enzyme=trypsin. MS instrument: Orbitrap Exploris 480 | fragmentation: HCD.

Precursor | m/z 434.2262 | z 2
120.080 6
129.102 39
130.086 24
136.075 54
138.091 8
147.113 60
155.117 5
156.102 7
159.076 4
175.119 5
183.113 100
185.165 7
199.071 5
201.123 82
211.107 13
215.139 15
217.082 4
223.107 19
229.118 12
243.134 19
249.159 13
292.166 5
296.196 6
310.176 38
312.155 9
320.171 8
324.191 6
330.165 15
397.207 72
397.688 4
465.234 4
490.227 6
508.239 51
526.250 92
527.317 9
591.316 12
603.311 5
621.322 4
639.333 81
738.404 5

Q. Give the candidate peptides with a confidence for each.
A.
1) EVIESYK: firm

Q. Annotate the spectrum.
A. y1 = 147.113, y2 = 310.176, y3 = 397.207, y4 = 526.250, y5 = 639.333, y5²⁺ = 320.171, y6 = 738.404, b2 = 229.118, y1-H2O = 129.102, y1-NH3 = 130.086, y2-H2O = 292.166, y4-H2O = 508.239, y5-H2O = 621.322, b2-H2O = 211.107, b3-H2O = 324.191, a2 = 201.123, int. ES-H2O = 199.071, int. IE-CO = 215.139, int. ES = 217.082, int. IE = 243.134, int. IES-H2O = 312.155, int. IES = 330.165, Imm-Y = 136.075

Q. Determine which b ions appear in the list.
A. b2.

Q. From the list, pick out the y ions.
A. y1, y2, y3, y4, y5 and y6.